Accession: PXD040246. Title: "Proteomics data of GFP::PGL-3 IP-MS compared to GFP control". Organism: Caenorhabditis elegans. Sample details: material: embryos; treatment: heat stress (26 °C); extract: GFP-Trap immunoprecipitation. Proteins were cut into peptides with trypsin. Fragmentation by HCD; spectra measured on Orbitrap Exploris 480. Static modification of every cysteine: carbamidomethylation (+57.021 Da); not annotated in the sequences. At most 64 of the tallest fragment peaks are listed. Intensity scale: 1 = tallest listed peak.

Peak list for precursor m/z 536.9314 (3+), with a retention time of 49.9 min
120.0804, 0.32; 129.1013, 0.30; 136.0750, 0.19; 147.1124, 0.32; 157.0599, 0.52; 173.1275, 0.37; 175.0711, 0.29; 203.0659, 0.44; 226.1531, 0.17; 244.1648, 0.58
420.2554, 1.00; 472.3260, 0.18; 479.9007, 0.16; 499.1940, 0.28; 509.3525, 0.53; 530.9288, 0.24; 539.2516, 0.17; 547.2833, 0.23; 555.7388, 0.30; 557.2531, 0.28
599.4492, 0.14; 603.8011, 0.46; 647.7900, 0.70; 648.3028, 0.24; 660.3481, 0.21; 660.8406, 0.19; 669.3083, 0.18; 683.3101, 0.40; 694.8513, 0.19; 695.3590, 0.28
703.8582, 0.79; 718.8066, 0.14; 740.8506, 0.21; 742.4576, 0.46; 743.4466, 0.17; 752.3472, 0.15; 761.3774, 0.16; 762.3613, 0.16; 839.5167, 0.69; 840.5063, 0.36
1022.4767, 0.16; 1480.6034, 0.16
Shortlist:
1. SDSIIEAGGELLAAPK with a calcium ion in place of two protons (+37.947 Da) (unlocalised), tentative
Measured neutral mass: 1607.772 Da
Peak identities: 147.1124 is y1, 244.1648 is y2, 603.8011 is y12 2+, 660.3481 is y13 2+, 703.8582 is y14 2+, 761.3774 is y15 2+, 203.0659 is b2, 129.1013 is y1-H2O, 226.1531 is y2-H2O, 694.8513 is y14-H2O 2+, 695.3590 is y14-NH3 2+, 175.0711 is a2, 530.9288 is prec-H2O 3+